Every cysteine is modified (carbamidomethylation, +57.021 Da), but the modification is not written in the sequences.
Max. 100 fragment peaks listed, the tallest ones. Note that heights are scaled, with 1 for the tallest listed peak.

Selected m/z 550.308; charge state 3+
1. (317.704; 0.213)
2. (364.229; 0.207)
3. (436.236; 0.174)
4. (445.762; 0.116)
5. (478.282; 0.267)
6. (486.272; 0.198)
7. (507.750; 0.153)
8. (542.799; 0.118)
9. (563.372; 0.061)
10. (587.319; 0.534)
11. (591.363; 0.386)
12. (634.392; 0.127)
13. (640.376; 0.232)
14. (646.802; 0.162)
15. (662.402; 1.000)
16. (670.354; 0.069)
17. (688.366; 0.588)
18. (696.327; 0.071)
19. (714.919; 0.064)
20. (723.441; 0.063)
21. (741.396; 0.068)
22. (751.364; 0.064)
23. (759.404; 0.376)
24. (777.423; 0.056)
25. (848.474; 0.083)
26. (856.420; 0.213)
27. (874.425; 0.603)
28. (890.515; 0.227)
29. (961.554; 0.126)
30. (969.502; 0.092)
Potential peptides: {"LIHNLAIDATTQNPK": 0.99}
PTMs: none; Formula: C72H121N21O23; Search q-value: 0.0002; Protein match: Putative ribosomal large subunit pseudouridine synthase SVR1, chloroplastic (SVR1, Q8L960); Location: 94-108; Protein's organism: Arabidopsis thaliana; Precursor neutral mass: 1647.902 Da
Fragment assignments: 486.272 = y_4; 587.319 = y_5; 688.366 = y_6; 759.404 = y_7; 874.425 = y_8; 478.282 = b_4; 591.363 = b_5; 662.402 = b_6; 890.515 = b_8; 445.762 = b_8^2; 961.554 = b_9; 670.354 = y_6-H2O; 741.396 = y_7-H2O; 856.420 = y_8-H2O; 969.502 = y_9-H2O; 563.372 = a_5; 436.236 = int. HNLA

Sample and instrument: Source organism: Arabidopsis thaliana. Sample details: material: rosette leaf, StrepTactin affinity eluate. Proteins were subjected to digestion with trypsin. Note that the instrument was Q Exactive.